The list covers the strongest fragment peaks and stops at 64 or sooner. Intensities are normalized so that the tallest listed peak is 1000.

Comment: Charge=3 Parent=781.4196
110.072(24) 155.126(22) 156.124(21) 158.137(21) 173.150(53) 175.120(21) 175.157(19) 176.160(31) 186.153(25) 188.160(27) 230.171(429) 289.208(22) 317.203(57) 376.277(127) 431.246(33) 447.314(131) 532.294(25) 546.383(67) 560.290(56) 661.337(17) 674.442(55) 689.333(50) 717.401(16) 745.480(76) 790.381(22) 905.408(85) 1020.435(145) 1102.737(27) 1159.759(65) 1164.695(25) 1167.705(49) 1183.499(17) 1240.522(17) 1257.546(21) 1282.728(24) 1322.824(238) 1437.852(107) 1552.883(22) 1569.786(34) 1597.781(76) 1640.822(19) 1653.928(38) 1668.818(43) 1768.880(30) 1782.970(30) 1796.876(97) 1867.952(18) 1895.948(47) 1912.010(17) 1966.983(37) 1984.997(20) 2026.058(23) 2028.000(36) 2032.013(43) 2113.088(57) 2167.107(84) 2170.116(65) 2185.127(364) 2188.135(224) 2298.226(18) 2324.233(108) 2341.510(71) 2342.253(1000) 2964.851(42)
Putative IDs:
* [TMT6plex]-SNEETDDYGK[TMT6plex]AQVAK[TMT6plex]: 0.99
Formula: C92[13C]12H167N22[15N]3O35 | Calculated mass: 2341.2370 Da | Share of listed intensity explained: 69% | Bonds covered: 14 of 14 | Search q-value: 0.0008 | From protein: Cyclin-dependent kinase 12 (CDK12, Q9NYV4) | Species: Homo sapiens | Neutral mass: 2341.237 Da | Order not fixed by the main ion series: none
What each peak is: tag ion = 230.17, a1 = 289.21, b1 = 317.20, y1 = 376.28, b2 = 431.25, y2 = 447.31, a3 = 532.29, y3 = 546.38, b3 = 560.29, a4 = 661.34, y4 = 674.44, b4 = 689.33, y5 = 745.48, b5 = 790.38, b6 = 905.41, b7 = 1020.44, y6 = 1102.74, y7 = 1159.76, b8 = 1183.50, b9 = 1240.52, y8 = 1322.82, y9 = 1437.85, y10 = 1552.88, a10 = 1569.79, b10 = 1597.78, a11 = 1640.82, y11 = 1653.93, b11 = 1668.82, a12 = 1768.88, y12 = 1782.97, b12 = 1796.88, a13 = 1867.95, b13 = 1895.95, y13 = 1912.01, b14 = 1966.98, y14 = 2026.06, p = 2342.25

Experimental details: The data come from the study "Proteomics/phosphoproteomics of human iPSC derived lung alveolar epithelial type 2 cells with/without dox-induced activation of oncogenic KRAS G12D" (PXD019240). The sample under study is from Homo sapiens. The sample: strain: iPSC line with NKX2-1 GFP and SFTPC tdTomato reporters; material: iPSC-derived alveolar epithelial type 2 cells; genotype: doxycycline-inducible KRAS G12D in AAVS1; extract: whole proteome; tmt mix: doxycycline vs vehicle. Proteolytic enzyme: trypsin. Which instrument? Q Exactive HF-X. Fragment m/z values are singly charged equivalents where a charge could be assigned, and as recorded otherwise.